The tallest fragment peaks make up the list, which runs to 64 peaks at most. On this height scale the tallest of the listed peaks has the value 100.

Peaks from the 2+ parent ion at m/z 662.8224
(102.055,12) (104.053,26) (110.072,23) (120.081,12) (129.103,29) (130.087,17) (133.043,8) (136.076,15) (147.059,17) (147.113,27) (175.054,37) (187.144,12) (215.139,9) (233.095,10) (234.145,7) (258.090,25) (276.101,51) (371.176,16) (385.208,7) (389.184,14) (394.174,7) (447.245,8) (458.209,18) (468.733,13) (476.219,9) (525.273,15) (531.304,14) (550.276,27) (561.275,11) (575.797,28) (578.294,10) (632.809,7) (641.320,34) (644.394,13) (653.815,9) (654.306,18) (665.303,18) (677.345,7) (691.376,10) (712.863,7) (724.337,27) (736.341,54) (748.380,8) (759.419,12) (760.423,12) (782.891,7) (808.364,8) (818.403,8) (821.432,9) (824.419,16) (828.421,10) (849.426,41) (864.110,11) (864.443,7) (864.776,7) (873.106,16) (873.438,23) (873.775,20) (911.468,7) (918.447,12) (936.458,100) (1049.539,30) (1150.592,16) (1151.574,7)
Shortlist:
1. [Carbamyl]-MTLSLADRC[Carbamidomethyl]SK	99%
PTMs: carbamylation on the N-terminus and carbamidomethylation on C9
Elemental formula: C52H93N17O19S2
Precursor error: +2.1 ppm
Source protein: RNA polymerase-associated protein LEO1 (LEO1, Q8WVC0)
Species: Homo sapiens
Order not shown by the fragments: none
Assigned peaks: {"147.113": "y1", "234.145": "y2", "394.174": "y3", "550.276": "y4", "665.303": "y5", "736.341": "y6", "849.426": "y7", "936.458": "y8", "468.733": "y8++", "1049.539": "y9", "525.273": "y9++", "1150.592": "y10", "575.797": "y10++", "175.054": "b1", "276.101": "b2", "389.184": "b3", "476.219": "b4", "129.103": "y1-H2O", "130.087": "y1-NH3", "918.447": "y8-H2O", "258.090": "b2-H2O", "371.176": "b3-H2O", "458.209": "b4-H2O", "147.059": "a1", "653.815": "parent-H2O++", "654.306": "parent-NH3++", "187.144": "internal-TL-CO", "215.139": "internal-TL", "104.053": "immonium M", "133.043": "immonium C(cam)"}

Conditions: Source species: Homo sapiens. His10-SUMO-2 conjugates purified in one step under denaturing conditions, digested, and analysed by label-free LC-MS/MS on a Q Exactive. Recorded for this sample: strain: U2OS; treatment: untreated; time: 0 h; extract: His10-SUMO-2 conjugate purification (denaturing). The peptides result from digestion with trypsin. Method used for fragmentation: HCD.